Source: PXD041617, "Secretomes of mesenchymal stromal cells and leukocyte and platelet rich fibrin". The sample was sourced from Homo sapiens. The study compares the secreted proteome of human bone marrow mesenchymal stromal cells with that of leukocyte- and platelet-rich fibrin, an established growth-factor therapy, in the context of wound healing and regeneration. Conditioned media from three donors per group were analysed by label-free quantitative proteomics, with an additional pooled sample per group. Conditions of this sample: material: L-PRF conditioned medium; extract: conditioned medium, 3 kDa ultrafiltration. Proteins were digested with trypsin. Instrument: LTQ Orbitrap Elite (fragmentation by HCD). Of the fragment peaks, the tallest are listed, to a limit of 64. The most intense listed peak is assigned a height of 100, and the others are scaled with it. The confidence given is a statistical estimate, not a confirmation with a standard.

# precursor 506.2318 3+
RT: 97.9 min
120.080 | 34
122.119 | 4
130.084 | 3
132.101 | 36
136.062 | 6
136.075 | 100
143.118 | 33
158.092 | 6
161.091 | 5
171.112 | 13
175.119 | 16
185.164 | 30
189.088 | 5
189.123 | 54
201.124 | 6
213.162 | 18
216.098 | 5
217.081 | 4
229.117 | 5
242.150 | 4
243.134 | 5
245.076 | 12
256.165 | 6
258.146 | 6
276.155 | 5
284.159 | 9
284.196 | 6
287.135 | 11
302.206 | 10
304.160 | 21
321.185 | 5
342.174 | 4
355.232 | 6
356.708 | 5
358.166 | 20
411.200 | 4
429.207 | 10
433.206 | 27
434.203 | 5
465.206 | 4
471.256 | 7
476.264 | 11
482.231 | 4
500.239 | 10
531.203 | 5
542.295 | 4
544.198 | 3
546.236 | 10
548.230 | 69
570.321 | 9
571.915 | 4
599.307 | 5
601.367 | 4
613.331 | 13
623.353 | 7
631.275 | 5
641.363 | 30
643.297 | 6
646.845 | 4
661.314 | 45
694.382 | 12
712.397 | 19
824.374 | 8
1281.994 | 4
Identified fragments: 175.119 is y1 +R; 304.160 is y2 +E; 433.206 is y3 +E; 548.230 is y4 +D; 661.314 is y5 +L; 824.374 is y6 +Y; 189.088 is b2 +TS; 546.236 is b5 +LED; 158.092 is y1-NH3; 287.135 is y2-NH3; 531.203 is y4-NH3; 643.297 is y5-H2O; 284.159 is b3-H2O; 161.091 is a2; 201.124 is int. SL; 217.081 is int. ED-CO; 229.117 is int. LD; 243.134 is int. LE; 245.076 is int. ED; 120.080 is F immonium; 136.075 is Y immonium
Ranked matches:
* TSLEDFYLDEER	0.99
PTMs: none
Matched intensity: 47%
Bonds covered: 8 of 11
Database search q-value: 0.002